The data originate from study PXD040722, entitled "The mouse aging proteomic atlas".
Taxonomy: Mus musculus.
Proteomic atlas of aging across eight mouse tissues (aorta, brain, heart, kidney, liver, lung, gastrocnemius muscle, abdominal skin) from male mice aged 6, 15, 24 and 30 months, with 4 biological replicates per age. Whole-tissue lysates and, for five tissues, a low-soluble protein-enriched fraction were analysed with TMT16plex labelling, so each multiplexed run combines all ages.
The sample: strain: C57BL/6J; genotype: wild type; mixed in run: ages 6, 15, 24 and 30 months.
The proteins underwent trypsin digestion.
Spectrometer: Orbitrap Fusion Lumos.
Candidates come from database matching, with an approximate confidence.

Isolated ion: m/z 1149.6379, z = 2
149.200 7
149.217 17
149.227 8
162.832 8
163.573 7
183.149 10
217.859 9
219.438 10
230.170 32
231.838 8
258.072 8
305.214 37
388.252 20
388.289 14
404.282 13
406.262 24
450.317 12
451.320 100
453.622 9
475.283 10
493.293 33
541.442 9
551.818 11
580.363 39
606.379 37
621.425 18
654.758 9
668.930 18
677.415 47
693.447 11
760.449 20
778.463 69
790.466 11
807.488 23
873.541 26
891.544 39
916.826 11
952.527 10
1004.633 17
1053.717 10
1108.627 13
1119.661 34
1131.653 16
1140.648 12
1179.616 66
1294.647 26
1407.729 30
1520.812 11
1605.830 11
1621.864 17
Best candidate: [+304.2071]-TSLATILDGGEENLEK[+304.2071]
Match confidence: 99%
PTMs: a TMTpro tag on the N-terminus and a TMTpro tag on K16 | Chemical formula: C87[13C]14H170N20[15N]4O35 | Theoretical neutral mass: 2297.2612 Da | Precursor error: +0.0 ppm | Explained intensity: 69% | Observed mass: 2297.261 Da
Peak identities:
305.214	whole tag
406.262	b1
451.320	y1
475.283	b2-18
493.293	b2
580.363	y2
606.379	b3
677.415	b4
693.447	y3
760.449	b5-18
778.463	b5
790.466	y4-17
807.488	y4
873.541	b6-18
891.544	b6
1004.633	b7
1119.661	b8
1179.616	y8
1294.647	y9
1407.729	y10
1520.812	y11
1605.830	b13
1621.864	y12